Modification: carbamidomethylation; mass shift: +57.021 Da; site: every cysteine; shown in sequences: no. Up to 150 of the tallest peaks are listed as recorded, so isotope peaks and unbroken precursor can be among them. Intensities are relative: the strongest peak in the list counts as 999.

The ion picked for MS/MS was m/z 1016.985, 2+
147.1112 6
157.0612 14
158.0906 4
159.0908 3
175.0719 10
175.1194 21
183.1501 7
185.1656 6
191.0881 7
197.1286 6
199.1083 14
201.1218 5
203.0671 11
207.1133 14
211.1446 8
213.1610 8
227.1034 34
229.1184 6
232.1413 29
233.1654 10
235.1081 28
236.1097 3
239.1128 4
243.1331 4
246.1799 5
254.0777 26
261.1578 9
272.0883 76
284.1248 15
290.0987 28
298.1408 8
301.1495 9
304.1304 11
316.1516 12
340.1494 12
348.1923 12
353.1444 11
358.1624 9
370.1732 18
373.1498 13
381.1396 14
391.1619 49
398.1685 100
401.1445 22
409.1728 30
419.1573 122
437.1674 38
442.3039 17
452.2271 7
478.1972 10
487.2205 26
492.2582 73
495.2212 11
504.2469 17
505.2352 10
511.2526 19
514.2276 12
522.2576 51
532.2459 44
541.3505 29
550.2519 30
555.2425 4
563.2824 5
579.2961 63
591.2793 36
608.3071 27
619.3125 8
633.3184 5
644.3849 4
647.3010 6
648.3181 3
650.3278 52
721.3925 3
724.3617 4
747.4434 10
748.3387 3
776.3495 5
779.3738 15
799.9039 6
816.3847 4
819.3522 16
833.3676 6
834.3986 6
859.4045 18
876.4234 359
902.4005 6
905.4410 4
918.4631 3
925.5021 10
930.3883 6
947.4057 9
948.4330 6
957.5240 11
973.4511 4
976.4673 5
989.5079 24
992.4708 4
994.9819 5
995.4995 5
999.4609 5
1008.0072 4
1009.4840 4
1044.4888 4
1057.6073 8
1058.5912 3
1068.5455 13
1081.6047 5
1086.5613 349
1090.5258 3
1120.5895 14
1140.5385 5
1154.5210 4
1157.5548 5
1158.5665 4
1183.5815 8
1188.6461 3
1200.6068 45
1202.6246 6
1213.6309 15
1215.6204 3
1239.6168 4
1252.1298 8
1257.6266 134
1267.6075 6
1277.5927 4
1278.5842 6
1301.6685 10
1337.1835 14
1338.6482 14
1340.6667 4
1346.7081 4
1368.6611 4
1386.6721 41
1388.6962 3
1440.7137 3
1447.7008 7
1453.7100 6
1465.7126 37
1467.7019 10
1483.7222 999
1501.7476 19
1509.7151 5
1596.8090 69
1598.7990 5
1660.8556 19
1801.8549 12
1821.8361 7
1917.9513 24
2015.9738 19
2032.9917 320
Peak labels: y(1) 175.1194, y(2) 232.1413, y(4) 492.2582, y(5) 579.2961, y(6) 650.3278, y(7) 779.3738, y(8) 876.4234, y(9) 989.5079, y(10) 1086.5613, y(11) 1200.6068, y(12) 1257.6266, y(13) 1386.6721, y(14) 1483.7222, y(15) 1596.8090, y(18) 1917.9513, b(2) 203.0671, b(3) 290.0987, b(4) 437.1674, b(5) 550.2519, b(6) 647.3010, b(7) 776.3495, b(8) 833.3676, b(9) 947.4057, b(11) 1157.5548, y(1)-NH3 158.0906, y(8)-NH3 859.4045, y(10)-H2O 1068.5455, y(11)-NH3 1183.5815, y(12)-H2O 1239.6168, y(13)-H2O 1368.6611, y(14)-H2O 1465.7126, b(3)-H2O 272.0883, b(4)-H2O 419.1573, b(5)-H2O 532.2459, b(9)-NH3 930.3883, a(2) 175.0719, a(4) 409.1728, a(5) 522.2576, a(6) 619.3125, int LP-CO 183.1501, int PE-CO 199.1083, int SF-CO 207.1133, int LP 211.1446, int PE 227.1034, int SF 235.1081, int PEG 284.1248, int PEA 298.1408, int SFL 348.1923, int PEGN 398.1685, int PEGNP 495.2212, int PEGNPL 608.3071, int SF isotope 236.1097, b(11) isotope 1158.5665
Candidate: N[Deamidated]SSFLPEGNPLPEASPYGR, 98%
Elemental formula: C90H133N23O31
Calculated monoisotopic mass: 2031.9538 Da
Intensity explained: 72%
Cleavages seen: 17 of 18
Taxon: Streptomyces rimosus

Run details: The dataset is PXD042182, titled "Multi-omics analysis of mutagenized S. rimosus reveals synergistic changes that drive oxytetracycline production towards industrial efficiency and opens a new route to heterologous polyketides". Species sampled: Streptomyces rimosus subsp. rimosus. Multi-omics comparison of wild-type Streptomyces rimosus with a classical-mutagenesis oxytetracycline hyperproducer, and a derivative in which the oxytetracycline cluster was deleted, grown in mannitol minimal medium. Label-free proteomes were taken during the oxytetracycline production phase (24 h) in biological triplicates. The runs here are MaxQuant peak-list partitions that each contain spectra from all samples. Sample details: material: cells. Proteins were cut into peptides with trypsin. Tandem mass spectra were obtained on Q Exactive HF. Fragments with a clear isotope pattern were recalculated as singly charged ions.